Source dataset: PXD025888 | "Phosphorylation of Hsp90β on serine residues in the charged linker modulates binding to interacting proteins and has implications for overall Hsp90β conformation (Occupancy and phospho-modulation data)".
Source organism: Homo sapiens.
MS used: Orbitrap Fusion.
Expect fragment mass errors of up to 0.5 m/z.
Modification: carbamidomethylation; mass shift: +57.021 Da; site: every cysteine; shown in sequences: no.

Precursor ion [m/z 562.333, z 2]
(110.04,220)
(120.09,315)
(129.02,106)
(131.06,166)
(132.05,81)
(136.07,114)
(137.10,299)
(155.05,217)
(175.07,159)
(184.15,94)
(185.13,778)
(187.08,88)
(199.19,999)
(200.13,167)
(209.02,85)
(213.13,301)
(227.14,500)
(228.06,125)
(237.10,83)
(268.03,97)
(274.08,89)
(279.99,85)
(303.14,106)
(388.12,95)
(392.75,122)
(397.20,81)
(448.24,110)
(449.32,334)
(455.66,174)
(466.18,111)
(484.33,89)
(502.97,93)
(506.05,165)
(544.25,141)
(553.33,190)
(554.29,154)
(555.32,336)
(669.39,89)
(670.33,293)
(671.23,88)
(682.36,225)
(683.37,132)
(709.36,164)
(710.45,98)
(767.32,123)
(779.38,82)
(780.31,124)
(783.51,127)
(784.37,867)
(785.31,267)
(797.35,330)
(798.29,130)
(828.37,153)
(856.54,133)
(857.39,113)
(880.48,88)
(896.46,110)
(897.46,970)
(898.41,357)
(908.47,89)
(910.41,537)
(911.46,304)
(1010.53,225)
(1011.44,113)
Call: ILINDAYK[Label:13C(6)15N(2)]R[Label:13C(6)15N(4)]
ID confidence: 99%
Modifications: a heavy SILAC label on K8 and a heavy SILAC label on R9 | Molecular formula: C38[13C]12H84N8[15N]6O14 | Calculated monoisotopic mass: 1122.6516 Da | Matched intensity: 51% | Protein match: Mitochondrial inner membrane m-AAA protease component AFG3L2 (AFG3L2, Q9Y4W6)
Assigned peaks:
  185.13 y1
  484.33 y3
  555.32 y4
  670.33 y5
  784.37 y6
  392.75 y6^2
  897.46 y7
  449.32 y7^2
  1010.53 y8
  227.14 b2
  303.14 y2-H2O
  466.18 y3-H2O
  767.32 y6-NH3
  880.48 y7-NH3
  199.19 a2
  553.33 p-H2O^2
  136.07 imm(Y)
  671.23 y5 iso1
  785.31 y6 iso1
  898.41 y7 iso1
  1011.44 y8 iso1